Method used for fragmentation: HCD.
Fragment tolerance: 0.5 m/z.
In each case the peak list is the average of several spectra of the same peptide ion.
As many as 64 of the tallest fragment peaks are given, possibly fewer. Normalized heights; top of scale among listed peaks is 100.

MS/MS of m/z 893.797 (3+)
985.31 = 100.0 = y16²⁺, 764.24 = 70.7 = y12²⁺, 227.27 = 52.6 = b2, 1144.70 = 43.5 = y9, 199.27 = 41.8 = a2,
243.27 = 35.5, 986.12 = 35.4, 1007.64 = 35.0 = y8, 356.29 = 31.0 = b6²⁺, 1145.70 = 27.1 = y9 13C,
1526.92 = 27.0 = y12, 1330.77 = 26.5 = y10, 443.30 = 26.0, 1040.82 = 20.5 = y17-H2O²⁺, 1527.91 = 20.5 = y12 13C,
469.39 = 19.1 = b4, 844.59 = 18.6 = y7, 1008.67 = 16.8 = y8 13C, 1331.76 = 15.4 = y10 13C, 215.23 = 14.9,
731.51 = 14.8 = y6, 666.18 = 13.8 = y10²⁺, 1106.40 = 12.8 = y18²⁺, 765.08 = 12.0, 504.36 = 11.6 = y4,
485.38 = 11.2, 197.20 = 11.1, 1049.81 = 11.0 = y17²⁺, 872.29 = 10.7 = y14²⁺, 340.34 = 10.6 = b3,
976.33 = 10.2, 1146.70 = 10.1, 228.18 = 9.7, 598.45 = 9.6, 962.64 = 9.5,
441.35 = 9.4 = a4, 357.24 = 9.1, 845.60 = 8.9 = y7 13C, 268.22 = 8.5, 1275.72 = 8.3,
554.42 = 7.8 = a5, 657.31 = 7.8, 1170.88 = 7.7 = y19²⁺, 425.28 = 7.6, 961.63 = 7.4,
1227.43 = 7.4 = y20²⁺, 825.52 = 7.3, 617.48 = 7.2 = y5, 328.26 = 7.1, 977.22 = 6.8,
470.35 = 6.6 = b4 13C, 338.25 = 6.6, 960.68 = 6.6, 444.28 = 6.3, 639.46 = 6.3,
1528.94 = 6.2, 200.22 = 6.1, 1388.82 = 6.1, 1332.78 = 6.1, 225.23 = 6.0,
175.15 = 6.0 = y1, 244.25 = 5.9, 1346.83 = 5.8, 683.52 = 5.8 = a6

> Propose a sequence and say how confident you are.
LLLELEPETDPVWHYLNIQNSR - almost certain, 99%

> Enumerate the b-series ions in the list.
b2, b3, b4 and b6.